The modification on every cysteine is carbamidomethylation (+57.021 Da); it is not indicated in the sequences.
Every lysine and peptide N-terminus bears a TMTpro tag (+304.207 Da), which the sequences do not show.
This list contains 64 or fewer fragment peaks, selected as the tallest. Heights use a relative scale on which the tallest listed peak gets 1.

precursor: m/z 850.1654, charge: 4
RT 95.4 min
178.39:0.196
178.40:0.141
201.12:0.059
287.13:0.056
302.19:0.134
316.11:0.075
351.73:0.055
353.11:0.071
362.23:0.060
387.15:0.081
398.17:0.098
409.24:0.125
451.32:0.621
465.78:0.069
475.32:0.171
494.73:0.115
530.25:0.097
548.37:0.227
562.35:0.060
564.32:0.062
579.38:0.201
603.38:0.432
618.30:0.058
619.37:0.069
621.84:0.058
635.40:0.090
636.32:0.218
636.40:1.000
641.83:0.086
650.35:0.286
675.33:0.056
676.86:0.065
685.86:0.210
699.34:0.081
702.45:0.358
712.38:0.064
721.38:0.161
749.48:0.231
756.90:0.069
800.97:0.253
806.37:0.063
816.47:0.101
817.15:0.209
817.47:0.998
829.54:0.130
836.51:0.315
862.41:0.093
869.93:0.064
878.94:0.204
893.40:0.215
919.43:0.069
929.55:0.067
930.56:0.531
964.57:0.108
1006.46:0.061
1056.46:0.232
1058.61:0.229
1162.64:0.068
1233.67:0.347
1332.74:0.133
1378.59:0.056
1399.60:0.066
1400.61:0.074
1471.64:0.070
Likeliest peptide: GLQVDLQS(+79.97)DGAAAEDIVAS(+79.97)EQSLGQK - 99%
PTMs: phosphorylation on S8 and phosphorylation on S19
Molecular formula: C125[13C]14H233N33[15N]4O56P2
Theoretical neutral mass: 3396.6348 Da
Share of listed intensity explained: 55%
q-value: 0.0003
From protein: DNA replication licensing factor MCM4 (MCM4, P33991)
Position in protein: 124-149
Protein's organism: Homo sapiens
Ion assignments:
internal SL: 201.12
internal AED: 316.11
b1: 362.23
internal AAED: 387.15
y1: 451.32
b2: 475.32
y2-NH3: 562.35
y2: 579.38
b3: 603.38
y3-NH3: 619.37
y3: 636.40
b4: 702.45
y4: 749.48
b5: 817.47
y5: 836.51
b6: 930.56
y6: 964.57
b7: 1058.61
y8-H3PO4: 1162.64
y9-H3PO4: 1233.67
y10-H3PO4: 1332.74

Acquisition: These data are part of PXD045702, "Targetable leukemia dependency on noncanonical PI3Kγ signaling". The sample material stems from Homo sapiens. Experimental condition: extract: phosphopeptide enrichment (Fe-NTA). Proteins were cut into peptides with trypsin. Fragmentation: HCD; instrument: Orbitrap Fusion Lumos.